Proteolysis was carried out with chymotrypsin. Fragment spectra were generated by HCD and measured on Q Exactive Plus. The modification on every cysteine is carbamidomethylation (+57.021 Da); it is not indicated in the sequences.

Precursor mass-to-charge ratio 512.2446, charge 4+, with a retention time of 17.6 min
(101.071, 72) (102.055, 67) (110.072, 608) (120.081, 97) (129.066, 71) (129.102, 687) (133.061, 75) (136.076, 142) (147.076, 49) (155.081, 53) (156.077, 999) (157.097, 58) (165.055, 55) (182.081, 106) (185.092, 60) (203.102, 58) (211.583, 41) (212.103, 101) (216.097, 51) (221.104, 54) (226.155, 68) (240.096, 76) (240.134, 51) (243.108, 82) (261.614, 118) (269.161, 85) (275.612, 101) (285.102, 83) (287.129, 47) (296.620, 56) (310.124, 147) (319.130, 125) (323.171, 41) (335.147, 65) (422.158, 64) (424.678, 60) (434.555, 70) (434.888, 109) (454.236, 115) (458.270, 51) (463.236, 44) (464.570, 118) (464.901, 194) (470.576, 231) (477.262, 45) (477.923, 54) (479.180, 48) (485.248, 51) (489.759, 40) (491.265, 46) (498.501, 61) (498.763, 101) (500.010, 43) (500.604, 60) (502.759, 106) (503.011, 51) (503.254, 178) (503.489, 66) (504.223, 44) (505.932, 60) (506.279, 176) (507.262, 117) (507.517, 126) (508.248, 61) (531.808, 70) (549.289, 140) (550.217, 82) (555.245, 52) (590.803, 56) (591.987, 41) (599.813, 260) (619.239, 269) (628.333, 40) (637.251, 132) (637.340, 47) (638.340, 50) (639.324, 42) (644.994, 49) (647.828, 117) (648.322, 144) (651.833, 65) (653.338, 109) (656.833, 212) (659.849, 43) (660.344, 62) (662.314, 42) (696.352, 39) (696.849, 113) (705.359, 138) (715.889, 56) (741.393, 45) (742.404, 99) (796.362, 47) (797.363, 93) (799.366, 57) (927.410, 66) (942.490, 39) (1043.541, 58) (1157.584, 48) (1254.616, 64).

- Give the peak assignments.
    156.08 y1
  269.16 y2
  498.76 y9^2+
  549.29 y10^2+
  599.81 y11^2+
  656.83 y12^2+
  705.36 y13^2+
  470.58 y13^3+
  285.10 b2
  422.16 b3
  211.58 b3^2+
  479.18 b4
  240.10 b4^2+
  550.22 b5
  275.61 b5^2+
  637.25 b6
  319.13 b6^2+
  424.68 b8^2+
  489.76 y9-H2O^2+
  590.80 y11-H2O^2+
  647.83 y12-H2O^2+
  648.32 y12-NH3^2+
  696.35 y13-H2O^2+
  696.85 y13-NH3^2+
  221.10 b2-CH4SO
  619.24 b6-H2O
  310.12 b6-H2O^2+
  101.07 internal GA-CO
  129.07 internal GA
  157.10 internal SP-CO
  185.09 internal SP
  203.10 internal TT
  212.10 internal PN
  216.10 internal NT
  102.06 E immonium
  110.07 H immonium

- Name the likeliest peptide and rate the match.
  M[+15.9949]HHGASPNTTNVRGETALH
Est. probability: 95%